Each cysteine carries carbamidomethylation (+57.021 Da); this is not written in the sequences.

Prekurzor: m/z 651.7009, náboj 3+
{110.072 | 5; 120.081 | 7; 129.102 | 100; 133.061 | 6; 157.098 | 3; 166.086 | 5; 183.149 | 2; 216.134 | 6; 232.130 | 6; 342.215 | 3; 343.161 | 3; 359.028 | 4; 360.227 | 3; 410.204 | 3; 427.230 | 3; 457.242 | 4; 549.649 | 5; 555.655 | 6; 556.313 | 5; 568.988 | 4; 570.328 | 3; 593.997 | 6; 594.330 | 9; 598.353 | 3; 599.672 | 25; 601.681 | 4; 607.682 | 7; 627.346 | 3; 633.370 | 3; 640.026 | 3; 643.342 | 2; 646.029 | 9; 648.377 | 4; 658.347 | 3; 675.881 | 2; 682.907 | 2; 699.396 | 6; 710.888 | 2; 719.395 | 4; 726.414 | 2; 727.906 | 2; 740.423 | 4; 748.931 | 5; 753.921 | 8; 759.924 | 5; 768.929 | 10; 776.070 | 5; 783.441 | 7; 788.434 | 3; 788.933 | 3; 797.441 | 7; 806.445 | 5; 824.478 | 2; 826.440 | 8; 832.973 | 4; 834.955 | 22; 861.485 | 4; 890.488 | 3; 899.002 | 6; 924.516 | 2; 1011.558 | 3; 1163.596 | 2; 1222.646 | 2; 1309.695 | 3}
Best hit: GVKGDVAVVRINSPNSKVN, secure
Formula: C83H145N27O27
Precursor mass error: +0.3 ppm
Explained intensity: 66%
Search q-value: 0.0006
Protein's organism: Homo sapiens
Neutral mass: 1952.081 Da
Residues whose order the peaks leave open: G1-V2, V9-S13, P14-N15
Peak labels:
a2	129.102
y1	133.061
b2	157.098
int SK	216.134
y2	232.130
b4	342.215
int GDVA	343.161
y3	360.227
int PNSK	427.230
b5	457.242
b6	556.313
y17^3+	599.672
b7	627.346
prec-NH3^3+	646.029
b13^2+	648.377
y6	658.347
y13^2+	699.396
b8	726.414
y14-NH3^2+	740.423
y14^2+	748.931
b15^2+	753.921
b16-H2O^2+	788.434
b16-NH3^2+	788.933
b16^2+	797.441
y15^2+	806.445
y16-NH3^2+	826.440
y16^2+	834.955
b17^2+	861.485
y17-NH3^2+	890.488
y17^2+	899.002

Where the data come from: Biological source: Homo sapiens. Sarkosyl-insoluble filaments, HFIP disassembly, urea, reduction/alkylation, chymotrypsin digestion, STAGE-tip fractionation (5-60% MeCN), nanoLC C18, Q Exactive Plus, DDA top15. The sample: material: prefrontal cortex, sarkosyl-insoluble filament extract; clinical group: FTLD-TDP type C; extract: sarkosyl-insoluble, chymotrypsin digest; fraction: 4. Enzyme used for proteolysis: chymotrypsin. The instrument was Q Exactive Plus, and the fragmentation method was HCD.